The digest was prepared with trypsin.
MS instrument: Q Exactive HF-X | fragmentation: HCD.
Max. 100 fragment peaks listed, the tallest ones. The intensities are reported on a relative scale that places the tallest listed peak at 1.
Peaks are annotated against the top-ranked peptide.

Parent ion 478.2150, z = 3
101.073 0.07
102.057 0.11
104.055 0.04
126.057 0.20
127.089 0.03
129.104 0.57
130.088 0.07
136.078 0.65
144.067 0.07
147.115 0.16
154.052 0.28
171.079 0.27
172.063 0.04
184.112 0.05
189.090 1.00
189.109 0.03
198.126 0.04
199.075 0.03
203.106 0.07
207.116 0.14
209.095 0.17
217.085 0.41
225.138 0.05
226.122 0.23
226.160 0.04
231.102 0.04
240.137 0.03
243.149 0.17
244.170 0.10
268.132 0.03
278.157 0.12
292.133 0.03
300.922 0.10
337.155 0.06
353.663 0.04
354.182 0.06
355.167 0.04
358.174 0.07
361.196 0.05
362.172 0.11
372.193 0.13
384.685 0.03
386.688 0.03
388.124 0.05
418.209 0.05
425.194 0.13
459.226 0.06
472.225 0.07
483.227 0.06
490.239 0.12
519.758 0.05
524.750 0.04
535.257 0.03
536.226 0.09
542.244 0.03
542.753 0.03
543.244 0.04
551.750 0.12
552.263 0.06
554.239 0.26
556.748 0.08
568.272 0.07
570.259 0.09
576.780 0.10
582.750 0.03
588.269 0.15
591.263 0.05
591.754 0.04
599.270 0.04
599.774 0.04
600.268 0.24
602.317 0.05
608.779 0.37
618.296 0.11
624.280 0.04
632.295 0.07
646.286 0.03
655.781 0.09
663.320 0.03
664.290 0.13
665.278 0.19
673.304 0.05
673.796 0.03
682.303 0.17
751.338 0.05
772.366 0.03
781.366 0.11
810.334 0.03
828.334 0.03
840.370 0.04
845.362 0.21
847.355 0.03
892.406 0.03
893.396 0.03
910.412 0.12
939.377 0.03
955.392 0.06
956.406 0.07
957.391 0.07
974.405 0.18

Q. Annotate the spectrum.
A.
147.115 y1+
278.157 y2+
425.194 y3+
554.239 y4+
682.303 y5+
845.362 y6+
974.405 y7+
551.750 y8++
608.779 y9++
673.304 y10++
217.085 b2+
459.226 b4+
588.269 b5+
751.338 b6+
129.104 y1-H2O+
130.088 y1-NH3+
361.196 y3-CH4SO+
490.239 y4-CH4SO+
536.226 y4-H2O+
618.296 y5-CH4SO+
664.290 y5-H2O+
665.278 y5-NH3+
781.366 y6-CH4SO+
828.334 y6-NH3+
910.412 y7-CH4SO+
956.406 y7-H2O+
957.391 y7-NH3+
519.758 y8-CH4SO++
542.753 y8-H2O++
543.244 y8-NH3++
576.780 y9-CH4SO++
599.774 y9-H2O++
600.268 y9-NH3++
199.075 b2-H2O+
570.259 b5-H2O+
189.090 a2+
243.149 NK internal
292.133 YQ internal
354.182 ENK-H2O internal
372.193 ENK internal
535.257 NKEY internal
101.073 Q immonium
102.057 E immonium
104.055 M immonium
136.078 Y immonium

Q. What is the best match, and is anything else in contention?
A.
1) SENKEYQEM(ox)MK [95%]

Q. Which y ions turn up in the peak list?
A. y1, y2, y3, y4, y5, y6, y7, y8, y9 and y10.